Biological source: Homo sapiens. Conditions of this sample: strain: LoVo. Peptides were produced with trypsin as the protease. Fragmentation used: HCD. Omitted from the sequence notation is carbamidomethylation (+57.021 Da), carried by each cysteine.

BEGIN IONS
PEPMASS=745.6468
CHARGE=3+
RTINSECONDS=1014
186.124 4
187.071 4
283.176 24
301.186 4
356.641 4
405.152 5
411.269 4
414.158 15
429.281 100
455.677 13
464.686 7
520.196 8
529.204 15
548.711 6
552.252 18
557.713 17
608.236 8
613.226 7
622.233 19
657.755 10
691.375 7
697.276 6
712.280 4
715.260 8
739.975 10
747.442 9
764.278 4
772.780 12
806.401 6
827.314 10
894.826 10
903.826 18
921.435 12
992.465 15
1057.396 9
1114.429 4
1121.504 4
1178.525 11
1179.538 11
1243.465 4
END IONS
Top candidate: EREHCDTEGEADDFDPGKK - 0.95
Elemental formula: C90H135N27O38S; Theoretical neutral mass: 2233.9182 Da; Error: +0.2 ppm; Explained intensity: 94%; Protein match: Bromodomain-containing protein 9 (BRD9, Q9H8M2); Neutral mass: 2233.919 Da
Peak assignments: 186.12 is int(GK) | 187.07 is int(EG) | 283.18 is int(PGK) | 356.64 is b5^2+ | 405.15 is b6-H2O^2+ | 411.27 is y4-H2O | 414.16 is b6^2+ | 429.28 is y4 | 455.68 is b7-H2O^2+ | 464.69 is b7^2+ | 520.20 is b8-H2O^2+ | 529.20 is b8^2+ | 548.71 is b9-H2O^2+ | 552.25 is b4 | 557.71 is b9^2+ | 613.23 is b10-H2O^2+ | 622.23 is b10^2+ | 657.76 is b11^2+ | 691.38 is y6 | 712.28 is b5 | 715.26 is b12^2+ | 739.98 is precursor-NH3^3+ | 764.28 is b13-NH3^2+ | 772.78 is b13^2+ | 806.40 is y7 | 827.31 is b6 | 894.83 is b15-H2O^2+ | 903.83 is b15^2+ | 921.44 is y8 | 992.47 is y9 | 1057.40 is b8 | 1114.43 is b9 | 1121.50 is y10 | 1178.53 is y11 | 1179.54 is y11 isotope | 1243.47 is b10